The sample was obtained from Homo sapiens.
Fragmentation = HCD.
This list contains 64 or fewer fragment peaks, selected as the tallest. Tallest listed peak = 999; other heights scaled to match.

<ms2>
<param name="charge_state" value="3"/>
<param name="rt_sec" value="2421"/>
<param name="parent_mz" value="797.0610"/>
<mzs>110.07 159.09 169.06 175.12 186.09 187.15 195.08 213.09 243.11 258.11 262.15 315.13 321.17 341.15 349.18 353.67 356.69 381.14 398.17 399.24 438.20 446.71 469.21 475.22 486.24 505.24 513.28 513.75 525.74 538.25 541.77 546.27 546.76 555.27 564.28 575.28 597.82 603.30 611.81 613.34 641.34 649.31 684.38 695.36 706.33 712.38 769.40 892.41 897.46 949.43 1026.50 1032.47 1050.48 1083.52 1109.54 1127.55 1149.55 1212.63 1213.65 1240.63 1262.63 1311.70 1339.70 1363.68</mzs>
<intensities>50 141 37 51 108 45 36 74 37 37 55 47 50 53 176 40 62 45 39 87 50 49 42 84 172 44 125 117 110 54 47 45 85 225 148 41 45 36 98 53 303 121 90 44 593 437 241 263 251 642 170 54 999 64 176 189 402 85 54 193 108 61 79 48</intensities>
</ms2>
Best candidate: RELNQAGQETLVTGWGYHSSR
Confidence: 0.99
Next best: none close
PTMs: none | Mass error: +1.7 ppm | Share of listed intensity explained: 91% | Bonds covered: 18 of 20
Peak annotations: 110.07 imm(H); 159.09 imm(W); 175.12 y1; 186.09 internal GQ; 243.11 internal NQ; 258.11 internal QE; 262.15 y2; 315.13 internal GQE; 321.17 b5 2+; 349.18 y3; 353.67 y6 2+; 356.69 b6 2+; 399.24 b3; 438.20 y7-NH3 2+; 446.71 y7 2+; 469.21 y4-NH3; 475.22 y8 2+; 486.24 y4; 505.24 b9-NH3 2+; 513.28 b4; 513.75 b9 2+; 525.74 y9 2+; 555.27 b10-H2O 2+; 564.28 b10 2+; 575.28 y10 2+; 611.81 b11-H2O 2+; 613.34 a5; 641.34 b5; 649.31 y5; 684.38 a6; 706.33 y6; 712.38 b6; 769.40 b7; 892.41 y7; 897.46 b8; 949.43 y8; 1026.50 b9; 1032.47 y9-H2O; 1050.48 y9; 1109.54 b10-H2O; 1127.55 b10; 1149.55 y10; 1212.63 a11; 1240.63 b11; 1262.63 y11; 1311.70 a12; 1339.70 b12; 1363.68 y12